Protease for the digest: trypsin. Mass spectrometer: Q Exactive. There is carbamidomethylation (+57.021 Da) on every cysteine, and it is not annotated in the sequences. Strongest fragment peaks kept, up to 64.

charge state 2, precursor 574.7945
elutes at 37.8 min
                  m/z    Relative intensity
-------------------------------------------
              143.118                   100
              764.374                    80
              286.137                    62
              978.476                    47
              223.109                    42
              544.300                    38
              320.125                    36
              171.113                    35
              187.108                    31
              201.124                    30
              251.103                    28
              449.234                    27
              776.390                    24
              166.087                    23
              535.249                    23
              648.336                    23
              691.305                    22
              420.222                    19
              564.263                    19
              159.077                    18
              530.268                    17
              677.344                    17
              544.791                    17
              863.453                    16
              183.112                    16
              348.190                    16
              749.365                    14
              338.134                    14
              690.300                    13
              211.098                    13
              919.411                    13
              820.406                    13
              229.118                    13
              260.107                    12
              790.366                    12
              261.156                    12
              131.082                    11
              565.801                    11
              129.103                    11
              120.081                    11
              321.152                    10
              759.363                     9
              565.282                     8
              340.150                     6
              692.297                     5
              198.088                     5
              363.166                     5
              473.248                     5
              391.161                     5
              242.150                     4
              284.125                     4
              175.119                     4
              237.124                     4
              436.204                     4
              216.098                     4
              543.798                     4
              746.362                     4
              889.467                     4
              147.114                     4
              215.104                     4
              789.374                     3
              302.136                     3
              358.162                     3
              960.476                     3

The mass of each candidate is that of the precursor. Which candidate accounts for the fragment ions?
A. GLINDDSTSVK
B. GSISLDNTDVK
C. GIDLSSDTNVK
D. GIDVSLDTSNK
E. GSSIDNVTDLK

D - GIDVSLDTSNK. The matched b and y ions number 3 for A, 1 for B, 6 for C, 11 for D and 1 for E.

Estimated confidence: 99%
Fragment assignments: 143.118 a2 | 764.374 y7 | 286.137 b3 | 978.476 y9 | 171.113 b2 | 449.234 y4 | 564.263 y5 | 677.344 y6 | 863.453 y8 | 348.190 y3 | 261.156 y2 | 129.103 y1-H2O | 284.125 DVS-H2O internal | 746.362 y7-H2O | 147.114 y1 | 302.136 DVS internal | 960.476 y9-H2O